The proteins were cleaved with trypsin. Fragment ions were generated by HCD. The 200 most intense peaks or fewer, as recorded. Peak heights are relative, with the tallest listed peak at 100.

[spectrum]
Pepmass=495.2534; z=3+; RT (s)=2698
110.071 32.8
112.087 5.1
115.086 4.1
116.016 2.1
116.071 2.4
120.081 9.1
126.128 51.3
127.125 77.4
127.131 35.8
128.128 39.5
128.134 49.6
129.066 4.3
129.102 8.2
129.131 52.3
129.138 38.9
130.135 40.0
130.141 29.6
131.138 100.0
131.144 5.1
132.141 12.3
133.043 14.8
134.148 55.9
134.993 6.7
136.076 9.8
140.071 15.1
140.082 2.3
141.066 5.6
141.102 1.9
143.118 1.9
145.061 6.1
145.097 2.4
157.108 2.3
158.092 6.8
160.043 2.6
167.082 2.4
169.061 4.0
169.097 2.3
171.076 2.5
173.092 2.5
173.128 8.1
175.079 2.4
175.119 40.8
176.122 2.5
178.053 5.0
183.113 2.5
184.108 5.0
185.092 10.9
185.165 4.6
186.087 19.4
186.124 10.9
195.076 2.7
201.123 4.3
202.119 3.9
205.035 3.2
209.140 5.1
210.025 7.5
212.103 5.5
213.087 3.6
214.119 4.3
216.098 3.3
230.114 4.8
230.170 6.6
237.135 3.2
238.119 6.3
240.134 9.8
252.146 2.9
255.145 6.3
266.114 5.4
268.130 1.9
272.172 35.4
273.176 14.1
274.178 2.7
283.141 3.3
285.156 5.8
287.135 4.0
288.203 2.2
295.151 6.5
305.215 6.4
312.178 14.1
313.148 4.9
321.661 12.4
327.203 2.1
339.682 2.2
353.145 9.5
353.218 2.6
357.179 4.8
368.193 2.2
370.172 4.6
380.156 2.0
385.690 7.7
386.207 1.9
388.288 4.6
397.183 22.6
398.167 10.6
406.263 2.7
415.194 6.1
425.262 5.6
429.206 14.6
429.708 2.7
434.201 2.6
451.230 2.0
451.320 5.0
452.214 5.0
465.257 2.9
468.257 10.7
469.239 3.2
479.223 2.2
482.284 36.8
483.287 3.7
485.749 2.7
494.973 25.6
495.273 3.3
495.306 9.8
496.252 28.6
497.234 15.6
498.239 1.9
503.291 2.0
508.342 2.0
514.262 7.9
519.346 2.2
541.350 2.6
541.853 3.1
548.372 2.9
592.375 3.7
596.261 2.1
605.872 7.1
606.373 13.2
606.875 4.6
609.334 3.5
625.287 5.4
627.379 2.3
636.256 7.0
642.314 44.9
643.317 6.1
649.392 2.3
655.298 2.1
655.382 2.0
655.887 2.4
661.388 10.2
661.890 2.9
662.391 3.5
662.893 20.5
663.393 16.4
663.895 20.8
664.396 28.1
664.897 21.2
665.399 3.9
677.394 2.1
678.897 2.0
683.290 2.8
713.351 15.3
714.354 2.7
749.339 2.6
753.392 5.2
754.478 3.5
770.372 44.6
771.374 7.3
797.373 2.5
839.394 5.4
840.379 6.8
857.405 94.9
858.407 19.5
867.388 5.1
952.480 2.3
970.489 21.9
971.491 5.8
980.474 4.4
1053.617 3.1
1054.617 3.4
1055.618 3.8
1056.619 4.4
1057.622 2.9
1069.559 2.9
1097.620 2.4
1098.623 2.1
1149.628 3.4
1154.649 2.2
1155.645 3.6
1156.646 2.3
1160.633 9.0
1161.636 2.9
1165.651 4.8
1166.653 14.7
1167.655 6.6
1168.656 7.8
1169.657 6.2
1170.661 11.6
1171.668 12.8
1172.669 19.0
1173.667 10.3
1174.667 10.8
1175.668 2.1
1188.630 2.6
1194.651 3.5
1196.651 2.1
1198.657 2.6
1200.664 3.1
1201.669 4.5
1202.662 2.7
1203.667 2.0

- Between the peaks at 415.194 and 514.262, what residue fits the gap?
  The separation is 99.068, consistent with valine (V) at residue mass 99.068.

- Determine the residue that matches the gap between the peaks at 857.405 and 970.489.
  Measured gap 113.084 versus residue mass 113.084: a match to leucine or isoleucine (L/I).

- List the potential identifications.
  QTANVLSGAC(+57.02)GLHR
Posterior probability: 0.99
Runners-up: n/a

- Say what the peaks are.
  110.07 [imm(H)]; 112.09 [imm(R-NH3)]; 126.13 [tag reporter]; 127.13 [tag reporter]; 127.13 [tag reporter]; 128.13 [tag reporter]; 128.13 [tag reporter]; 129.07 [int GA]; 129.13 [tag reporter]; 129.14 [tag reporter]; 130.14 [tag reporter]; 130.14 [tag reporter]; 131.14 [tag reporter]; 131.14 [tag reporter]; 132.14 [tag reporter]; 133.04 [imm(C(cam))]; 134.15 [tag reporter]; 145.06 [int SG]; 145.10 [int TA-CO]; 157.11 [y1-H2O]; 158.09 [y1-NH3]; 173.09 [int TA]; 173.13 [int LS-CO]; 175.12 [y1]; 176.12 [y1 isotope]; 183.11 [int LS-H2O]; 186.09 [int AN]; 186.12 [int NV-CO]; 201.12 [int LS]; 202.12 [a2]; 212.10 [b2-H2O]; 213.09 [b2-NH3]; 214.12 [int NV]; 216.10 [int SGA]; 230.11 [b2]; 283.14 [b3-H2O]; 285.16 [int ANV]; 287.14 [int TAN]; 295.15 [y2-NH3]; 312.18 [y2]; 313.15 [y5-NH3²⁺]; 321.66 [y5²⁺]; 327.20 [int NVL]; 357.18 [y6²⁺]; 385.69 [y7²⁺]; 397.18 [b4-H2O]; 398.17 [b4-NH3]; 415.19 [b4]; 425.26 [y3]; 429.21 [y8²⁺]; 429.71 [y8²⁺ isotope]; 465.26 [y4-NH3]; 482.28 [y4]; 483.29 [y4 isotope]; 485.75 [y9²⁺]; 497.23 [b5-NH3]; 498.24 [b5-NH3 isotope]; 514.26 [b5]; 609.33 [b6-H2O]; 625.29 [y5-NH3]; 642.31 [y5]; 643.32 [y5 isotope]; 713.35 [y6]; 714.35 [y6 isotope]; 753.39 [b8-H2O]; 770.37 [y7]; 771.37 [y7 isotope]; 839.39 [y8-H2O]; 840.38 [y8-NH3]; 857.41 [y8]; 858.41 [y8 isotope]; 952.48 [y9-H2O]; 970.49 [y9]; 971.49 [y9 isotope]; 1069.56 [y10]

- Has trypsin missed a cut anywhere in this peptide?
  No, none.